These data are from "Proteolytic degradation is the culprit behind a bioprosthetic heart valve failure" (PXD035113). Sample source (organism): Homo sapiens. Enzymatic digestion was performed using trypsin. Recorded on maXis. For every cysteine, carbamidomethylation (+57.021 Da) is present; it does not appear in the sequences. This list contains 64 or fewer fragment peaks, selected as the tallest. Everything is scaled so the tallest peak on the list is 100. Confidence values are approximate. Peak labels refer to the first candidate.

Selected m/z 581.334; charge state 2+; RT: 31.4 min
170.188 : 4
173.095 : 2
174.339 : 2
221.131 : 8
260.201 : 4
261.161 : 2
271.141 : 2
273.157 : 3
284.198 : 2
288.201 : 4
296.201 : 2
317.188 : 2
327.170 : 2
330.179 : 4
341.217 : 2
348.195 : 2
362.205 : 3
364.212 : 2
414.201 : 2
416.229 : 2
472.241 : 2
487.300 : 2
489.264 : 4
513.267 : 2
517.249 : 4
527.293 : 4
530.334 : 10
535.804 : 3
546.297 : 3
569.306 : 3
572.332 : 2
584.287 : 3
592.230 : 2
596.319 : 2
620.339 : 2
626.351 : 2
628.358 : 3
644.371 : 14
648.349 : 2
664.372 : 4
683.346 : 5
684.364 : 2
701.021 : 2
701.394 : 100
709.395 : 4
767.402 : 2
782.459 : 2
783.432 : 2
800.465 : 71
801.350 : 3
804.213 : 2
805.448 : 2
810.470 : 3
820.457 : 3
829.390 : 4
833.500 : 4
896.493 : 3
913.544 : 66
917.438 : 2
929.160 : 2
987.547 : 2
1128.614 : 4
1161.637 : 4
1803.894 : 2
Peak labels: 221.131 (a2), 261.161 (int FL), 271.141 (int VGN), 288.201 (y2), 362.205 (b3), 530.334 (y4), 572.332 (precursor-H2O^2), 626.351 (y5-H2O), 644.371 (y5), 684.364 (y6-NH3), 701.394 (y6), 782.459 (y7-H2O), 783.432 (y7-NH3), 800.465 (y7), 913.544 (y8), 987.547 (b9)
Interpretation: TFLVGNLEIR (prob. 0.99)
Formula: C53H88N14O15; Explained intensity: 69%; Backbone bonds with an ion: 7 of 9; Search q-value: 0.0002; Protein match: Cartilage intermediate layer protein 1 (CILP, O75339); Neutral mass: 1160.653 Da; Order not shown by the fragments: T1-F2, L7-E8